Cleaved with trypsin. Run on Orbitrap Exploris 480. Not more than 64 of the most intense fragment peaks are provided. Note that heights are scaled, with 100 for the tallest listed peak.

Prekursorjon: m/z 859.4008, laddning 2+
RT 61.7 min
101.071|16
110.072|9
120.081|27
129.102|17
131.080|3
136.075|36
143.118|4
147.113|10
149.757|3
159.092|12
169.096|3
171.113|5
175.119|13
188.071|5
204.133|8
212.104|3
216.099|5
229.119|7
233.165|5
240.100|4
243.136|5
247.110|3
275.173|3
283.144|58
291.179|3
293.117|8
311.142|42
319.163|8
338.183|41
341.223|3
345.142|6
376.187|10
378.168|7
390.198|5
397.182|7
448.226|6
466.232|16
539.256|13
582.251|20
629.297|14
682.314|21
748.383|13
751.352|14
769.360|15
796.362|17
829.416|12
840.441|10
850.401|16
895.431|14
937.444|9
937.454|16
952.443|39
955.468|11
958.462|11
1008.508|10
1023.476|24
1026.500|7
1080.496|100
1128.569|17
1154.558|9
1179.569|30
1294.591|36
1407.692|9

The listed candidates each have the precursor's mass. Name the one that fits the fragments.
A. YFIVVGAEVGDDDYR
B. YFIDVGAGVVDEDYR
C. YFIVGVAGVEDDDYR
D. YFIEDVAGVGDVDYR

Candidate B, YFIDVGAGVVDEDYR. Matching the b and y ions to the spectrum gives 5 for A, 13 for B, 5 for C and 6 for D.

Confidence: good
Peak annotations: 175.119 (y(1)), 338.183 (y(2)), 582.251 (y(4)), 796.362 (y(6)), 895.431 (y(7)), 952.443 (y(8)), 1023.476 (y(9)), 1080.496 (y(10)), 1179.569 (y(11)), 1294.591 (y(12)), 1407.692 (y(13)), 311.142 (b(2)), 539.256 (b(4)), 769.360 (y(14)-NH3^2), 283.144 (a(2)), 850.401 (precursor-H2O^2), 229.119 (int(ID)), 376.187 (int(FID)), 120.081 (immonium F), 136.075 (immonium Y)